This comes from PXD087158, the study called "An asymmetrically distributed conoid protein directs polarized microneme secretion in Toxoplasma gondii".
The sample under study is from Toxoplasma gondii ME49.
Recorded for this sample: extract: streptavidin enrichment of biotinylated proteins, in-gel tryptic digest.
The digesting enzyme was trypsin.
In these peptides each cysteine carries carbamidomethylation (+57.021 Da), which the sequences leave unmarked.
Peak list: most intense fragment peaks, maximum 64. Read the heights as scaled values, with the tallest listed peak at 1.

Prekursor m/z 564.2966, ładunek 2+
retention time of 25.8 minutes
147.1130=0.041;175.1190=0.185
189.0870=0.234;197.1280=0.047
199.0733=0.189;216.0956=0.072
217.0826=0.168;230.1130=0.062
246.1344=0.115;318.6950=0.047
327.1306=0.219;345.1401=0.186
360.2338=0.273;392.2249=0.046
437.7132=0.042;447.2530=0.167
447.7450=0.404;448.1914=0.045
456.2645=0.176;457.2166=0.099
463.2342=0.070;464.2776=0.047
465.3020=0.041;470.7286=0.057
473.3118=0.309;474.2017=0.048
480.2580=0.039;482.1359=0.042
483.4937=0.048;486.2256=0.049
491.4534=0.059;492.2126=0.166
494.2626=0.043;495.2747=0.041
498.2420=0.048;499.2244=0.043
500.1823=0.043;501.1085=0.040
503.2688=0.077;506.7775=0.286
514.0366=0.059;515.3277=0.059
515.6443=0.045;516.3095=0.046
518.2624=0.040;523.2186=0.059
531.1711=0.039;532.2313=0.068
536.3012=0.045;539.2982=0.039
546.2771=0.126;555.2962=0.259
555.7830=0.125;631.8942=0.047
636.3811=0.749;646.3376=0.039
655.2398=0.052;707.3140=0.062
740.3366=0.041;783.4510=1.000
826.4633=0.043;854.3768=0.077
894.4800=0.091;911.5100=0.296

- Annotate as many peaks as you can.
    175.1190 y1 +R
  360.2338 y3 +GK
  473.3118 y4 +L
  636.3811 y5 +Y
  318.6950 y5^2+
  783.4510 y6 +F
  392.2249 y6^2+
  911.5100 y7 +Q
  456.2645 y7^2+
  506.7775 y8^2+ +T
  217.0826 b2 +DT
  345.1401 b3 +Q
  492.2126 b4 +F
  894.4800 y7-17
  447.7450 y7-17^2+
  199.0733 b2-18
  327.1306 b3-18
  474.2017 b4-18
  189.0870 a2
  555.2962 parent-18^2+
  555.7830 parent-17^2+
  230.1130 TQ internal

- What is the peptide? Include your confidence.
  DTQFYLGKR (almost certain)

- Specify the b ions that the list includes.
  b2, b3 and b4.